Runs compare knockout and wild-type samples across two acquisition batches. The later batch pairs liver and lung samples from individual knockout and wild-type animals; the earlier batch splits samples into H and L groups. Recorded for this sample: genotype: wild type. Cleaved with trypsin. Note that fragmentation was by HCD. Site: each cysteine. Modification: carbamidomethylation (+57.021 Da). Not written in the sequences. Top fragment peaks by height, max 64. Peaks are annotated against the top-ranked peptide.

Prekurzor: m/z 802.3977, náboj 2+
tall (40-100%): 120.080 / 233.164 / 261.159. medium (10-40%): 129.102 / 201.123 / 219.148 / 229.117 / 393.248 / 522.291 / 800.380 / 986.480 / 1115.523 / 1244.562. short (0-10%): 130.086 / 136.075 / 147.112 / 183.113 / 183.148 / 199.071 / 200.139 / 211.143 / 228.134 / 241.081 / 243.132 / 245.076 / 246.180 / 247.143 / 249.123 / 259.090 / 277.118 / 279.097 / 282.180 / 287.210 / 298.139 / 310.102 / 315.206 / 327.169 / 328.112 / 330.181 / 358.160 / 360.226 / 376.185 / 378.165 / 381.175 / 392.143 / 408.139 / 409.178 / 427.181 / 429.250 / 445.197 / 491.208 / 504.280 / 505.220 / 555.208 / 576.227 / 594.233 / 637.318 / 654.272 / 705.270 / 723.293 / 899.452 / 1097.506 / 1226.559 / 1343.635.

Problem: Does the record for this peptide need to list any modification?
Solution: Modifications to report: none.

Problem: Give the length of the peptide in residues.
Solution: Length: 13 residues.

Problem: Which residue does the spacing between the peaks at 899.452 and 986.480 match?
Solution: A difference of 87.028 is observed; it matches serine (S), residue mass 87.032.

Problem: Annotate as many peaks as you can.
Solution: [(147.11, "y1 +K"), (246.18, "y2 +V"), (393.25, "y3 +F"), (522.29, "y4 +E"), (637.32, "y5 +D"), (800.38, "y6 +Y"), (899.45, "y7 +V"), (986.48, "y8 +S"), (1115.52, "y9 +E"), (1244.56, "y10 +E"), (1343.64, "y11 +V"), (261.16, "b2 +IF"), (360.23, "b3 +V"), (129.10, "y1-H2O"), (130.09, "y1-NH3"), (504.28, "y4-H2O"), (1097.51, "y9-H2O"), (1226.56, "y10-H2O"), (233.16, "a2"), (201.12, "internal VE-CO"), (219.15, "internal FV-CO"), (229.12, "internal VE"), (241.08, "internal EE-H2O"), (245.08, "internal DE"), (247.14, "internal FV"), (249.12, "internal EF-CO"), (259.09, "internal EE"), (277.12, "internal EF"), (279.10, "internal YD"), (358.16, "internal VEE"), (376.19, "internal FVE"), (378.17, "internal VYD"), (392.14, "internal DEF"), (408.14, "internal YDE"), (555.21, "internal YDEF"), (120.08, "imm. F"), (136.08, "imm. Y")]

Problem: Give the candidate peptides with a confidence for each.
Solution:
1. IFVEESVYDEFVK (confidence 99%)

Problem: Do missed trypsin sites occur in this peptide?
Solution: None present.

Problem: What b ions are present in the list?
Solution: b2 and b3.

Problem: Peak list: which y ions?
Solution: y1, y2, y3, y4, y5, y6, y7, y8, y9, y10 and y11.

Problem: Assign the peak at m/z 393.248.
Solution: Identity of m/z 393.248: y3 - the last 3 residues (FVK), charge 1+.